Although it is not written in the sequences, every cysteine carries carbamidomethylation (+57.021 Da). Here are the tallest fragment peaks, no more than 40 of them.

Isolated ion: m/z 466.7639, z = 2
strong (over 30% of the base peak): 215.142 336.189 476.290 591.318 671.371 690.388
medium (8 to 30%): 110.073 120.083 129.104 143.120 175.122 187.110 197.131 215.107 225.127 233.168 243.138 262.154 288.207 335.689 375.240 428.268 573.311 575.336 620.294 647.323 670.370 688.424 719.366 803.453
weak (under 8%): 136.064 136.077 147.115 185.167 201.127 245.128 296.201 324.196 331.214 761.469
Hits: {"ELVDTLSR": "99%"}
Modifications: none
Theoretical neutral mass: 931.4975 Da
Error: +16.9 ppm
Share of listed intensity explained: 59%
Backbone bonds with an ion: 6 of 7
Neutral mass: 931.513 Da
Order not fixed by the main ion series: E1-L2
Explained peaks:
175.122,y1
187.110,VD-CO internal
201.127,LS internal
215.107,VD internal
215.142,a2
225.127,b2-H2O
243.138,b2
245.128,y2-NH3
262.154,y2
324.196,b3-H2O
375.240,y3
476.290,y4
573.311,y5-H2O
591.318,y5
671.371,b6
690.388,y6

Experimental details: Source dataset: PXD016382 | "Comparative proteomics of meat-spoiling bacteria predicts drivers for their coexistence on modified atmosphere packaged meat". Sample details: material: bacterial cells; medium: meat simulation medium; time: exponential growth phase. Proteins were subjected to digestion with trypsin. Instrument and fragmentation method: Q Exactive HF-X, HCD.